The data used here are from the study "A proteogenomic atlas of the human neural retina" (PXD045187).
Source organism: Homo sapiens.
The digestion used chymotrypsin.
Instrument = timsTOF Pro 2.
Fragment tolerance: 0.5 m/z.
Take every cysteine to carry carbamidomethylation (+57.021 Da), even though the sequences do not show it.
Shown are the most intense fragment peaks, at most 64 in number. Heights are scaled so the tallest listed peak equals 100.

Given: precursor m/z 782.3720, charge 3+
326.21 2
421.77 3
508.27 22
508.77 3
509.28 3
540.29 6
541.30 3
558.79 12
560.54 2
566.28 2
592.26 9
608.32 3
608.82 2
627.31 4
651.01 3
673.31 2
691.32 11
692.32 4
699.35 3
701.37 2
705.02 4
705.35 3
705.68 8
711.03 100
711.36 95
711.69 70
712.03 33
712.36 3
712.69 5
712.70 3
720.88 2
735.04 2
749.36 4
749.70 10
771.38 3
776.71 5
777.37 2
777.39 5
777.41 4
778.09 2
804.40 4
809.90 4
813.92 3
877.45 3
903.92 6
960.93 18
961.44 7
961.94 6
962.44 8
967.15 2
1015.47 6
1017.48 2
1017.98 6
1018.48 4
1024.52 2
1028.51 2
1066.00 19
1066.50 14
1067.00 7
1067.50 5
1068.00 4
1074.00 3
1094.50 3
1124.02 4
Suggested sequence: VDPLDSTSRIMDPNIVGSEHY [0.99]
Mods: none
Monoisotopic mass: 2344.1005 Da
Precursor error: -2.7 ppm
Share of listed intensity explained: 36%
Protein match: ATP synthase F(1) complex subunit beta, mitochondrial (ATP5F1B, P06576)
Protein positions: 398-418
Termini: one end was not made by the enzyme
Annotated peaks: [(508.27, "y9(2+)"), (540.29, "b5"), (541.30, "b5 M+1"), (592.26, "y5"), (608.32, "b11(2+)"), (627.31, "b6"), (691.32, "y6"), (692.32, "y6 M+1"), (711.03, "y19(3+)"), (749.70, "y20(3+)"), (804.40, "y7"), (960.93, "y17(2+)"), (1015.47, "y9"), (1017.48, "y18(2+)"), (1066.00, "y19(2+)")]